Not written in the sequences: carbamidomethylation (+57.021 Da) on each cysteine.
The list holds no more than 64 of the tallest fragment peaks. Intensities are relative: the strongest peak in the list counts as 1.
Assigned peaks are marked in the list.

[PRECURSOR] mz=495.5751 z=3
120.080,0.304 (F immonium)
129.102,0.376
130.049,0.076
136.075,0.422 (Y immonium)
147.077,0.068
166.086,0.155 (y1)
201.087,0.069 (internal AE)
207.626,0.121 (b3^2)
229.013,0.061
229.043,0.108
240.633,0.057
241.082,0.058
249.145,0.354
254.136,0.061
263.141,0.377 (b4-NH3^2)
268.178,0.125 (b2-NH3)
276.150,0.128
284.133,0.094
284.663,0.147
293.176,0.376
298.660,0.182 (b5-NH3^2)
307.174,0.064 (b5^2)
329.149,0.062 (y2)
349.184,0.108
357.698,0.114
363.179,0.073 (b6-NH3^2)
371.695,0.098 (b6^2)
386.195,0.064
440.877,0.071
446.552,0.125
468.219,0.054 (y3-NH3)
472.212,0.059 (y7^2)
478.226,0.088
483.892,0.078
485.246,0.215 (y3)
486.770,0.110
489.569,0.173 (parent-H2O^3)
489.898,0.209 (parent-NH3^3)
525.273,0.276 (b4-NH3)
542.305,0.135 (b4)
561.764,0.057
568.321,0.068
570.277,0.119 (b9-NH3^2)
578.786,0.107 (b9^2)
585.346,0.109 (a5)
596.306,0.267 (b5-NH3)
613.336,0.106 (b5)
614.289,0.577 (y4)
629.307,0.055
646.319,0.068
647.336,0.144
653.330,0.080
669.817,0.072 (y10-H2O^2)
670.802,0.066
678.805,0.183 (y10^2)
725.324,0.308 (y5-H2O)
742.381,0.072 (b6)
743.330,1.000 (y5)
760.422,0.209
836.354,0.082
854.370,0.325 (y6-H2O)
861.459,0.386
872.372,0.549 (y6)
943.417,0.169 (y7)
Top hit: KREQAEEERYF
Conf.: almost certain, 99%
Alternative assignments: none in contention
Modifications: none
Precursor mass error: -1.4 ppm
Share of listed intensity explained: 64%
Backbone bonds with an ion: 9 of 10
Source protein: ATPase inhibitor, mitochondrial (ATP5IF1, Q9UII2)
Organism: Homo sapiens
Precursor neutral mass: 1483.703 Da

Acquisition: The sample comes from Homo sapiens. Experimental condition: material: frontal cortex; clinical group: Alzheimer's disease. The enzyme used for digestion was Lys-N. MS2 spectra: HCD, acquired on Orbitrap Eclipse.